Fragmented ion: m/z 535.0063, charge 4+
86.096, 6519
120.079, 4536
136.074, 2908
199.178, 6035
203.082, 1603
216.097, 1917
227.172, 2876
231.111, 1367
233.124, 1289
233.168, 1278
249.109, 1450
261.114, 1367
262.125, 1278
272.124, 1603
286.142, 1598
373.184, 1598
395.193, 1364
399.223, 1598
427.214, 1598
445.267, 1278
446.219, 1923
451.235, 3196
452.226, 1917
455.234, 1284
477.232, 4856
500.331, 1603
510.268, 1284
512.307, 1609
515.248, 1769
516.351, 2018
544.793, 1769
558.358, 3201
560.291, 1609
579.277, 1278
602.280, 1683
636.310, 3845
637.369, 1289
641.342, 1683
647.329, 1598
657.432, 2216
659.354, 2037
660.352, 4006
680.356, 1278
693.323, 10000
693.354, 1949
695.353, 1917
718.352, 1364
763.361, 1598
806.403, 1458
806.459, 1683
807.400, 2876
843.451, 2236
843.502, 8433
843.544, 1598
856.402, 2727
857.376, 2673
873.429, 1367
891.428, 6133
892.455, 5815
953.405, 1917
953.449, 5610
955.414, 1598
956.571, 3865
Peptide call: KLSVAC[Carbamidomethyl]FYGGTPYGGQFER
Match probability: 0.90
Matched intensity: 31%
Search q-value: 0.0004
Organism: Homo sapiens
Marked peaks:
86.096,imm L/I
120.079,imm F
136.074,imm Y
216.097,int GGT
451.235,y3
477.232,y8^2+
636.310,y5
641.342,b6-18
659.354,b6
693.323,y6
856.402,y7
953.449,y8

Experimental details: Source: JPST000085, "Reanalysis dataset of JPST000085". Source organism: Homo sapiens. Enzymatic digestion was performed using trypsin. The experiment used TripleTOF 5600 as its mass spectrometer.